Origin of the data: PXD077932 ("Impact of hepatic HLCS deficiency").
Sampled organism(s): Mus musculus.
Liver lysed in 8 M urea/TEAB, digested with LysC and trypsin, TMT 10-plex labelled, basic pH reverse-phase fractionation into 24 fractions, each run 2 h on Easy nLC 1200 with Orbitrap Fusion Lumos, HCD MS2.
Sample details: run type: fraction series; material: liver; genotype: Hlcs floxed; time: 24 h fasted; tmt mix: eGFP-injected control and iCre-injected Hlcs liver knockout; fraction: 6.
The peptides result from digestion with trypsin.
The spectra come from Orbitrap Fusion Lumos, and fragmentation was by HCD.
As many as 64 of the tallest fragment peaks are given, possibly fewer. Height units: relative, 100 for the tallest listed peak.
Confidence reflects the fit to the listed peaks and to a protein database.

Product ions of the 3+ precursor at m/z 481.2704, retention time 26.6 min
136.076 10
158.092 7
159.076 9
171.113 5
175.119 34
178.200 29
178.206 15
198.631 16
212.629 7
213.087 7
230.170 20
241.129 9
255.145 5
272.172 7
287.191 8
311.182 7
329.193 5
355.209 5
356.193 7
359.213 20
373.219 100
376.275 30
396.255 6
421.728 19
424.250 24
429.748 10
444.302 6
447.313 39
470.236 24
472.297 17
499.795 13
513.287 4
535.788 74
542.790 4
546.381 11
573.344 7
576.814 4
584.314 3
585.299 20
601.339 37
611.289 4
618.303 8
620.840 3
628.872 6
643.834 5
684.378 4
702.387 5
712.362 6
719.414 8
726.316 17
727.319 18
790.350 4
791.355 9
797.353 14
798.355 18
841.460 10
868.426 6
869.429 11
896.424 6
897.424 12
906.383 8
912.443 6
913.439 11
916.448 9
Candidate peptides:
1) DANGRPDAVVAK(tmt), probability 0.90
PTMs: a TMT 6/10/11-plex tag on K12
Backbone bonds with an ion: 6 of 11
Source protein: Ubiquitin carboxyl-terminal hydrolase 4 (Usp4, P35123)
Residues: 422-433
Neutral mass: 1440.789 Da
Stretches of unproven order: D1-P6
Interpreted peaks: {"159.076": "a2", "230.170": "cleaved tag", "376.275": "y1", "447.313": "y2", "546.381": "y3", "611.289": "b6", "726.316": "b7", "797.353": "b8", "868.426": "a9", "896.424": "b9"}